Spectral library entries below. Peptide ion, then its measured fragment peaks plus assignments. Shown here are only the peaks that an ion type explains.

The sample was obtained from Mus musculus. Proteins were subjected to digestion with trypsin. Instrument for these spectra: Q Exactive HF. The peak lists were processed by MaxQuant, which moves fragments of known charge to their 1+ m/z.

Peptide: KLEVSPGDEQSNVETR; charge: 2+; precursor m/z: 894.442
101.1080	3	a1
175.1196	5	y1
187.1081	2	internal VS
215.1396	2	internal LE-CO
224.1763	2	b2-H2O
231.0983	3	internal ET
242.1868	3	b2
243.1344	4	internal LE
276.1671	18	y2
353.2192	10	b3-H2O
371.2296	12	b3
442.3039	8	a4
470.2988	13	b4
529.3355	3	a5
539.3198	3	b5-H2O
557.3311	22	b5
616.2825	9	y11^2
659.7994	3	y12^2
705.3540	1	y6
826.4302	4	b8
833.4144	3	y7
885.9370	2	precursor-NH3^2
962.4566	18	y8
1134.5052	3	y10
1231.5585	70	y11
1318.5909	38	y12
1417.6575	12	y13
1546.6984	8	y14
1787.8823	100	precursor
Match confidence: 99%

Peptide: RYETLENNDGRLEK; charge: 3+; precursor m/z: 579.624
102.0556	35	imm(E)
112.0877	3	imm(R-NH3)
129.1027	100	y1-H2O
130.0867	27	y1-NH3
136.0760	43	imm(Y)
147.1132	34	y1
258.1456	6	y2-H2O
449.2157	7	b3
532.2527	7	b4-H2O
550.2631	35	b4
602.3638	11	y5
663.3469	30	b5
717.3940	11	y6
792.3907	21	b6
831.4339	3	y7
945.4767	8	y8
Match confidence: 99%

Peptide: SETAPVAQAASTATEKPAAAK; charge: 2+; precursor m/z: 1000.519
129.1024	7	y1-H2O
147.1129	6	y1
169.1337	49	internal PV-CO
197.1285	20	internal PV
200.1030	8	internal AQ
217.0821	46	b2
268.1657	52	internal APV
271.1404	6	internal AQA
300.1186	60	b3-H2O
318.1298	70	b3
371.1565	64	b4-H2O
396.2238	43	internal PVAQ
457.2770	100	y5
567.2777	19	b6-H2O
585.3716	9	y6
638.3151	6	b7-H2O
815.4605	8	y8
886.4911	9	y9
1074.5793	17	y11
1145.6198	24	y12
1216.6542	21	y13
1415.7465	31	y15
1611.8688	17	y17
Match confidence: 99%

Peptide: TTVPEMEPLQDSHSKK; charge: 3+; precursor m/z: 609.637
110.0720	14	imm(H)
129.1028	27	y1-H2O
130.0868	20	y1-NH3
147.1133	14	y1
175.1083	16	a2
185.0927	53	b2-H2O
203.1033	34	b2
284.1614	28	b3-H2O
358.1440	16	internal PEM
362.2410	4	y3
487.1875	23	internal PEME
586.3325	6	y5
701.3587	4	y6
1039.5566	61	y9
1150.5896	4	y10-H2O
1168.6003	5	y10
1299.6409	20	y11
1428.6843	8	y12
1507.7246	11	y13-H2O
1525.7365	100	y13
1624.8051	8	y14
Match confidence: 99%

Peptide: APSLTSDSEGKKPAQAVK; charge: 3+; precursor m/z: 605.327
101.0717	11	imm(Q)
102.0556	10	imm(E)
129.1026	77	y1-H2O
130.0866	22	y1-NH3
141.1025	100	a2
147.1131	40	y1
157.0976	20	internal PS-CO
159.0768	8	internal EG-CO
167.0820	9	internal PS-H2O
169.0975	66	b2
171.0767	12	internal TS-H2O
171.1131	5	internal AV
173.1289	37	internal SL-CO
185.0925	31	internal PS
186.1242	9	internal GK
187.0717	14	internal EG
189.0876	8	internal TS
201.1238	22	internal SL
215.1396	3	internal LT
217.0825	7	internal SE
238.1191	16	b3-H2O
246.1815	13	y2
256.1295	35	b3
280.1662	13	internal PSL-H2O
284.1608	4	internal SLT-H2O
297.1564	7	internal PAQ
298.1769	7	internal PSL
302.1719	7	internal SLT
304.1144	3	internal TSD
317.2191	12	y3
341.2189	13	a4
351.2035	7	b4-H2O
368.1936	5	internal PAQA
369.2140	6	b4
467.2616	5	internal PAQAV
613.3680	48	y6
741.4624	14	y7
926.5794	6	y9
1142.6547	17	y11
1344.7147	12	y13
1445.7615	39	y14
1558.8456	19	y15
1645.8772	49	y16
1742.9309	21	y17
Match confidence: 99%

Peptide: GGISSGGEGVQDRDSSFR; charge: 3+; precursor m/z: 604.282
115.0505	2	b2
120.0810	2	imm(F)
147.0764	3	internal SS-CO
173.1285	3	internal IS-CO
175.0714	2	internal SS
175.1190	5	y1
183.1129	2	internal IS-H2O
200.1393	4	a3
201.1233	6	internal IS
228.1343	10	b3
258.1448	3	internal GIS
287.1712	2	a4
289.1142	2	internal SSGG
297.1555	3	b4-H2O
315.1662	8	b4
496.2514	12	y4
767.3796	8	y6
1010.4649	3	y8
1166.5549	17	y10
1295.5970	3	y11
1352.6187	14	y12
1409.6396	48	y13
1478.6602	6	y14-H2O
1496.6707	55	y14
1565.6921	9	y15-H2O
1583.7037	100	y15
Match confidence: 99%